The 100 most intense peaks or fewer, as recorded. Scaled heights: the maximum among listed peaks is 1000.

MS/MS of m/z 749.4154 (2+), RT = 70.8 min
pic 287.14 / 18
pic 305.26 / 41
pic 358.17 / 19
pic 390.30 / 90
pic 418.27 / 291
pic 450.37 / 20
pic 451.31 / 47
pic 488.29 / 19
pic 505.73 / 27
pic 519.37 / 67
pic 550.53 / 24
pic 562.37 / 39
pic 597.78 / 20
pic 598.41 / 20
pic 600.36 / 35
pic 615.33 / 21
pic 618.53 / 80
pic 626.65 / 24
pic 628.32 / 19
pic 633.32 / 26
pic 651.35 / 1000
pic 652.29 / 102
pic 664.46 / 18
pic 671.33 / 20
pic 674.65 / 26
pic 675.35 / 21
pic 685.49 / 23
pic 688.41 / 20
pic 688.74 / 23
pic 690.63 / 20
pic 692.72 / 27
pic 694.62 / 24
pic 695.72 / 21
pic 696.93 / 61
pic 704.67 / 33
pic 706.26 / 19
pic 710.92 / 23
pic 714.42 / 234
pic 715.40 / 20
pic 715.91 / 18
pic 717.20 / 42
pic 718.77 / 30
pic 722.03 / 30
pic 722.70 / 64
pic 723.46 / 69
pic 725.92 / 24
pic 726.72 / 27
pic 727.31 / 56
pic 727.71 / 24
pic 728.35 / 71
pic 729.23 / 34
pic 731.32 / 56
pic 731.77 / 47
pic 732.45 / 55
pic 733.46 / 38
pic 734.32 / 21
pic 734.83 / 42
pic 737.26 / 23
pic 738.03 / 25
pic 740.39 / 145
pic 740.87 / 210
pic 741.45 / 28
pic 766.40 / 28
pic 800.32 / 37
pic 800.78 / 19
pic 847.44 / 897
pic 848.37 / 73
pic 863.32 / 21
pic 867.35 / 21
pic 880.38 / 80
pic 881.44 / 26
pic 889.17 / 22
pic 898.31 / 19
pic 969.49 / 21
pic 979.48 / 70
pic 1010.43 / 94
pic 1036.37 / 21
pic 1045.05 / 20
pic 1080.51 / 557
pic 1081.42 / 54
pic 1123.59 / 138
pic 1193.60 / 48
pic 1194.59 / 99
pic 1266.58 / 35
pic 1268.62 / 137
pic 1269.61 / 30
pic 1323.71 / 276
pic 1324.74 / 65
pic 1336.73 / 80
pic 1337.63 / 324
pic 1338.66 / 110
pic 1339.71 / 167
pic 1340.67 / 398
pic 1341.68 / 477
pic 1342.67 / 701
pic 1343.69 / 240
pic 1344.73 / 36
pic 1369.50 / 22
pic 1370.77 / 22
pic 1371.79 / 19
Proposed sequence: [+304.2071]-ITVNDYLAER
Match probability: 99%
Molecular formula: C60[13C]7H109N15[15N]2O21
Share of listed intensity explained: 50%
Bond coverage: 9 of 9
Taxon: Streptomyces formicae
Measured neutral mass: 1496.816 Da
Peptide ends: one end was not made by the enzyme
Order taken from the database: none
Peak identities: 651.35 y5 | 847.44 b5 | 1080.51 y9 | 418.27 b1 | 1323.71 b9 | 714.42 b4-H2O | 740.39 precursor-H2O++ | 1123.59 b7 | 652.29 y5 isotope | 1194.59 b8 | 1010.43 b6 | 390.30 a1 | 880.38 y7 | 618.53 b3 | 848.37 b5 isotope | 979.48 y8 | 519.37 b2 | 1324.74 b9 isotope | 732.45 b4 | 1081.42 y9 isotope | 600.36 b3-H2O | 766.40 y6 | 633.32 y5-H2O | 881.44 y7 isotope | 863.32 y7-NH3 | 488.29 y4 | 358.17 y3-NH3 | 287.14 y2-NH3

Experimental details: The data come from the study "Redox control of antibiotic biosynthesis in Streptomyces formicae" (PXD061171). Organism: Streptomyces formicae. Sample details: material: whole-cell biomass; medium: SFM agar; time: 5 days growth. Enzyme: trypsin. The spectra come from Orbitrap Eclipse, and fragmentation was by CID. Expect fragment mass errors of up to 0.5 m/z.